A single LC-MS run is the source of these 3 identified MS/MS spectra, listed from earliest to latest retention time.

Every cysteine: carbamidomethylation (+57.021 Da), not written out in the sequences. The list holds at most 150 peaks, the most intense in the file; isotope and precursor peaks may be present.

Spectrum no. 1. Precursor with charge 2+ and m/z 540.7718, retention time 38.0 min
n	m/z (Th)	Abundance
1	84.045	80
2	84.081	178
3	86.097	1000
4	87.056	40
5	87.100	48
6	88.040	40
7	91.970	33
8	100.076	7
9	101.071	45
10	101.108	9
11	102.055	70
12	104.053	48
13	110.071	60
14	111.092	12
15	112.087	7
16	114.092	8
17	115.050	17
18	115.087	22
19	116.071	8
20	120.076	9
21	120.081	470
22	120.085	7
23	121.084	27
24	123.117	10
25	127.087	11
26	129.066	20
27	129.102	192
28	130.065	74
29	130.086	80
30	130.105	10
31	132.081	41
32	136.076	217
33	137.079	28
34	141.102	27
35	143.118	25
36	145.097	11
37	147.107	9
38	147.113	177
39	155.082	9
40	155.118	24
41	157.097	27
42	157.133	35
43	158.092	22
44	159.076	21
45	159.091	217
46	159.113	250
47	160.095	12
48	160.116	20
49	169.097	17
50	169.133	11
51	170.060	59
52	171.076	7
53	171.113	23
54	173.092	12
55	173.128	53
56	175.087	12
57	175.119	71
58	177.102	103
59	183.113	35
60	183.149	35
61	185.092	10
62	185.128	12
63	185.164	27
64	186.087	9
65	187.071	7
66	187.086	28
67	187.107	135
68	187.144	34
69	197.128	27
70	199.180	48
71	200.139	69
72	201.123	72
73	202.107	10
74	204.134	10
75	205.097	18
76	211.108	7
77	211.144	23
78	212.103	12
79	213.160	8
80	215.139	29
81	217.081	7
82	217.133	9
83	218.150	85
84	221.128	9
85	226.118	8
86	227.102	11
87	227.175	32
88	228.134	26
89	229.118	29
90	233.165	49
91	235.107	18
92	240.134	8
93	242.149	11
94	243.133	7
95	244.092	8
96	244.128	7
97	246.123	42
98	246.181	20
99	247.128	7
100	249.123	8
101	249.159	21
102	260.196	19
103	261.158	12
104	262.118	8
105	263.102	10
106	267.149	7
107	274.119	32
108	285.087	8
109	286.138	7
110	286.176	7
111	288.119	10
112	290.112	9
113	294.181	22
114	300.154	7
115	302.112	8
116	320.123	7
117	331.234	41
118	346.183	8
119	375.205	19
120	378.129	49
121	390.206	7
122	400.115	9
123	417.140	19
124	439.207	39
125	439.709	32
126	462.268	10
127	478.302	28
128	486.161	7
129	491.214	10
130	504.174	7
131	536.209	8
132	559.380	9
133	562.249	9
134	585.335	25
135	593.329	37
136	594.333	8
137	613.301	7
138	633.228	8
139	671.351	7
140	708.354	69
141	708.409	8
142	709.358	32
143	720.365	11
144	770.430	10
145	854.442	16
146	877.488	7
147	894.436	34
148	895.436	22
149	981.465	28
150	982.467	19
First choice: VSWDDFLAK, near certain, 99%
Formula: C51H73N11O15; Bonds covered: 8 of 8; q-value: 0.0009; Source protein: beta-glucosidase (lacG, A0AAW4MSX5)
Peak identities:
- imm(K-NH3), 84.081
- imm(L/I), 86.097
- imm(L/I) isotope, 87.100
- imm(D), 88.040
- imm(K), 101.108
- imm(F), 120.081
- imm(F) isotope, 121.084
- y1-H2O, 129.102
- y1-NH3, 130.086
- y1-H2O isotope, 130.105
- y1, 147.113
- internal LA-CO, 157.133
- imm(W), 159.091
- a2, 159.113
- imm(W) isotope, 160.095
- a2 isotope, 160.116
- b2-H2O, 169.097
- internal LA, 185.128
- b2, 187.107
- y2-H2O, 200.139
- y2-NH3, 201.123
- y2, 218.150
- internal FL-CO, 233.165
- internal DF-CO, 235.107
- internal SW-CO, 246.123
- internal SW-CO isotope, 247.128
- internal FL, 261.158
- internal DF, 263.102
- internal SW, 274.119
- internal WD, 302.112
- y3, 331.234
- internal DDF, 378.129
- internal WDD, 417.140
- y7-NH3++, 439.207
- y7-NH3++ isotope, 439.709
- y4, 478.302
- internal DDFL, 491.214
- internal SWDD, 504.174
- y5, 593.329
- y5 isotope, 594.333
- y6, 708.354
- y6 isotope, 709.358
- y7, 894.436
- y7 isotope, 895.436
- y8, 981.465
- y8 isotope, 982.467

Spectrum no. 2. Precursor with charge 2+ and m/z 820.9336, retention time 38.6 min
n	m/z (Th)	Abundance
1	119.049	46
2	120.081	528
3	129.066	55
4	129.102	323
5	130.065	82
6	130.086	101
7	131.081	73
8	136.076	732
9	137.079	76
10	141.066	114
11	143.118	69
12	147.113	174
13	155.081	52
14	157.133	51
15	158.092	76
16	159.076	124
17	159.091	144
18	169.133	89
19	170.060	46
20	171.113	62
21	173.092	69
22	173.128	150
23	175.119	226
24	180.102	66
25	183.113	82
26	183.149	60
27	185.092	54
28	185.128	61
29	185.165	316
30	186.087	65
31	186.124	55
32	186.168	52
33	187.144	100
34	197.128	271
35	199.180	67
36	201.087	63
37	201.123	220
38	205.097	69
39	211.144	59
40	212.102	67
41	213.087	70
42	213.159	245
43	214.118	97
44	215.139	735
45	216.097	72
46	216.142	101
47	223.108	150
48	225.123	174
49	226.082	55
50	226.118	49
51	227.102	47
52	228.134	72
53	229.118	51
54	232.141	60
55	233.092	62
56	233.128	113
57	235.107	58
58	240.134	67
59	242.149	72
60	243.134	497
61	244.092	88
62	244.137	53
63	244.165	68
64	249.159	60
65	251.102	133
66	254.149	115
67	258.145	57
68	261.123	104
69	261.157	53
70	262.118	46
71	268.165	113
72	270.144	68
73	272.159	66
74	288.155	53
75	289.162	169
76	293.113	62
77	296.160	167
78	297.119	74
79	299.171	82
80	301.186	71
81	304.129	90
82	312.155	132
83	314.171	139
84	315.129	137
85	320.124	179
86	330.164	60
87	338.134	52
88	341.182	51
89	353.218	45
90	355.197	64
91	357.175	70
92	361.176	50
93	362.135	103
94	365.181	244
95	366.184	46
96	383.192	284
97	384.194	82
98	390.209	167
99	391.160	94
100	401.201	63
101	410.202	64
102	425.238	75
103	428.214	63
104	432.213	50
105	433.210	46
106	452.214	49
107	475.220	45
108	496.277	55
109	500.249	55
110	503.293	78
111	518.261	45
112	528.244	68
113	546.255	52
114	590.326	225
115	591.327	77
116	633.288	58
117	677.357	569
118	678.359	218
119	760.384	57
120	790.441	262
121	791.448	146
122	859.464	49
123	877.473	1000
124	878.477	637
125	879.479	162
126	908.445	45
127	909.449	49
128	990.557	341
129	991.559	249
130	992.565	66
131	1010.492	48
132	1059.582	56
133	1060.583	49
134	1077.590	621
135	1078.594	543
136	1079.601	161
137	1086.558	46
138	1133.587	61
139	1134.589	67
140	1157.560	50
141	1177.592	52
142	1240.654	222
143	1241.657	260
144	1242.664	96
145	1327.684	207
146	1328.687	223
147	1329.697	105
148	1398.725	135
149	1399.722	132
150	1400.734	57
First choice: ELASYSISLSSLTGGR, near certain, 99%
Formula: C70H117N19O26; Bonds covered: 14 of 15; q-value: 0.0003
Peak identities:
- internal AS-CO, 131.081
- imm(Y), 136.076
- imm(Y) isotope, 137.079
- internal AS-H2O, 141.066
- internal LA-CO, 157.133
- y1-NH3, 158.092
- internal AS, 159.076
- internal SI-CO, 173.128
- y1, 175.119
- internal SI-H2O, 183.113
- internal LA, 185.128
- internal SI, 201.123
- a2, 215.139
- internal TGG, 216.097
- a2 isotope, 216.142
- internal SY-CO, 223.108
- b2-H2O, 225.123
- y2, 232.141
- internal SY-H2O, 233.092
- b2, 243.134
- b2 isotope, 244.137
- internal SY, 251.102
- internal LAS-H2O, 254.149
- internal SIS-H2O, 270.144
- internal LAS, 272.159
- internal SIS, 288.155
- y3, 289.162
- b3-H2O, 296.160
- b3, 314.171
- internal SYS-H2O, 320.124
- internal SYS, 338.134
- b4-H2O, 383.192
- b4-H2O isotope, 384.194
- y4, 390.209
- b4, 401.201
- y5, 503.293
- b5-H2O, 546.255
- y6, 590.326
- y6 isotope, 591.327
- b6-H2O, 633.288
- y7, 677.357
- y7 isotope, 678.359
- y8, 790.441
- y8 isotope, 791.448
- y9-H2O, 859.464
- y9, 877.473
- y9 isotope, 878.477
- y9 2nd isotope, 879.479
- y10, 990.557
- y10 isotope, 991.559
- y10 2nd isotope, 992.565
- y11-H2O, 1059.582
- y11-H2O isotope, 1060.583
- y11, 1077.590
- y11 isotope, 1078.594
- y11 2nd isotope, 1079.601
- y12, 1240.654
- y12 isotope, 1241.657
- y12 2nd isotope, 1242.664
- y13, 1327.684
- y13 isotope, 1328.687
- y13 2nd isotope, 1329.697
- y14, 1398.725
- y14 isotope, 1399.722
- y14 2nd isotope, 1400.734

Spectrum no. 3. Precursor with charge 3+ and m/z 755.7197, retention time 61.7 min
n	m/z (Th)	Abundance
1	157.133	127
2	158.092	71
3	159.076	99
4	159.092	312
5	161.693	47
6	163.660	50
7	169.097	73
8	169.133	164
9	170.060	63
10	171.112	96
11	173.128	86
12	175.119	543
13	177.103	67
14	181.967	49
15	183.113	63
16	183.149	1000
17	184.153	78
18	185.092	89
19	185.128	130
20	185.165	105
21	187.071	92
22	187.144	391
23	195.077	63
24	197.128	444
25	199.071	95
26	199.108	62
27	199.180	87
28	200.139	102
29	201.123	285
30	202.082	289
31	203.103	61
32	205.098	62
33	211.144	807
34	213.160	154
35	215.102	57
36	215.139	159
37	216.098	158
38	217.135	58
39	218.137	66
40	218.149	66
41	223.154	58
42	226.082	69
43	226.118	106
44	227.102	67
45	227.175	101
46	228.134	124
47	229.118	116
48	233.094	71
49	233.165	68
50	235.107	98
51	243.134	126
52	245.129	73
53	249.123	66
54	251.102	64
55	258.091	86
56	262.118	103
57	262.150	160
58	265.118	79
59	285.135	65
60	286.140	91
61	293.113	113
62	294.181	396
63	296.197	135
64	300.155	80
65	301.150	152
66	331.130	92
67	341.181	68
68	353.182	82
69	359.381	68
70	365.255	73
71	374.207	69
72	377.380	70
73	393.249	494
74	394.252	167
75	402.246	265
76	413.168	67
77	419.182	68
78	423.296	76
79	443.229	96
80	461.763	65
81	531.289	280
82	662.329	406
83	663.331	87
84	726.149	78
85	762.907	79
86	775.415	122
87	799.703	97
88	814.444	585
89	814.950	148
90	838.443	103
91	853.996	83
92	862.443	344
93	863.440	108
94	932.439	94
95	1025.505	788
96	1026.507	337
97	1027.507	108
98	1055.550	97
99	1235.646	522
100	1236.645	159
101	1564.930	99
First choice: GSMFNTPPVVPIYSLMENLR, very likely, 90%
Formula: C102H161N25O29S2; Bonds covered: 9 of 19; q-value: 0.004
Peak identities:
- y1-NH3, 158.092
- y1, 175.119
- b3-H2O, 258.091
- internal PPV, 294.181
- internal PVV, 296.197
- internal PIY, 374.207
- internal PPVV, 393.249
- internal PPVV isotope, 394.252
- y3, 402.246
- y4, 531.289
- y5, 662.329
- y5 isotope, 663.331
- y6, 775.415
- y14++, 814.444
- y14++ isotope, 814.950
- y7, 862.443
- y7 isotope, 863.440
- y8, 1025.505
- y8 isotope, 1026.507
- y8 2nd isotope, 1027.507
- y10, 1235.646
- y10 isotope, 1236.645

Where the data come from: Proteolytic enzyme: trypsin. Fragment spectra were generated by HCD and measured on Q Exactive.